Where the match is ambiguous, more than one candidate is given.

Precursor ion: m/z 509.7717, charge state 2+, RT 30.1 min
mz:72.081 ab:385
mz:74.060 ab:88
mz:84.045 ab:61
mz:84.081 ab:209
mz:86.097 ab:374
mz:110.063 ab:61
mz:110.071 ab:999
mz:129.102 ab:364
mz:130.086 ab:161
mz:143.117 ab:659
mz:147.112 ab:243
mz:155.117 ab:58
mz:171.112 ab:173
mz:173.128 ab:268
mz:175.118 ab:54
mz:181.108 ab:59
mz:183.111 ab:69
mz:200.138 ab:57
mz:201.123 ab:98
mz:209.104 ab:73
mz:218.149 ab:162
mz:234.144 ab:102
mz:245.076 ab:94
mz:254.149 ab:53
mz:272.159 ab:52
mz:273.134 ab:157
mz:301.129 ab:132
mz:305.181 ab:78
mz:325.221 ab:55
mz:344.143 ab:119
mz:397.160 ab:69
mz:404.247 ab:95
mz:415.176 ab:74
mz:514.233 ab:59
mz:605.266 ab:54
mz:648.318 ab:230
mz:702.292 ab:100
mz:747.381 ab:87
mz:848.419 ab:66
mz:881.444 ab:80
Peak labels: 147.112 [y1 +K], 234.144 [y2 +S], 305.181 [y3 +A], 404.247 [y4 +V], 648.318 [y6 +DE], 747.381 [y7 +V], 848.419 [y8 +T], 171.112 [b2 +GL], 272.159 [b3 +T], 129.102 [y1-H2O], 130.086 [y1-NH3], 254.149 [b3-H2O], 143.117 [a2], 173.128 [internal-TV-CO], 183.111 [internal-TV-H2O], 201.123 [internal-TV], 245.076 [internal-DE], 344.143 [internal-VDE], 72.081 [Imm-V], 74.060 [Imm-T], 84.045 [Imm-E-H2O], 84.081 [Imm-K-NH3], 86.097 [Imm-L/I]
Top hit: GLTVDEVASK
Estimated confidence: confident, 99%
Modified residues: none
Elemental formula: C43H75N11O17
Precursor error: -5.3 ppm
Matched intensity: 64%
Bond coverage: 7 of 9
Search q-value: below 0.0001
Species: Nitrospira moscoviensis
Order not fixed by the main ion series: G1-L2, D5-E6

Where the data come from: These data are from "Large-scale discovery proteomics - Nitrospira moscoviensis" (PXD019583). Origin (species): Nitrospira moscoviensis. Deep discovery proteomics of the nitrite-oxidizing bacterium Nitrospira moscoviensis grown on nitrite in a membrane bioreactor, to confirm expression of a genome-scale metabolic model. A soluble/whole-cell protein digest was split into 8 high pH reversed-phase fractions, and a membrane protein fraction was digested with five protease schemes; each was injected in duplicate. Recorded for this sample: run type: fraction series; strain: M-1; genome: NZ_CP011801.1; material: cells; medium: NOB mineral salts medium with nitrite; setting: membrane bioreactor, steady state; extract: soluble protein fraction, high pH reversed-phase fractionated; fraction: high pH fraction 8. Protease for the digest: trypsin. Tandem mass spectra were obtained on Q Exactive.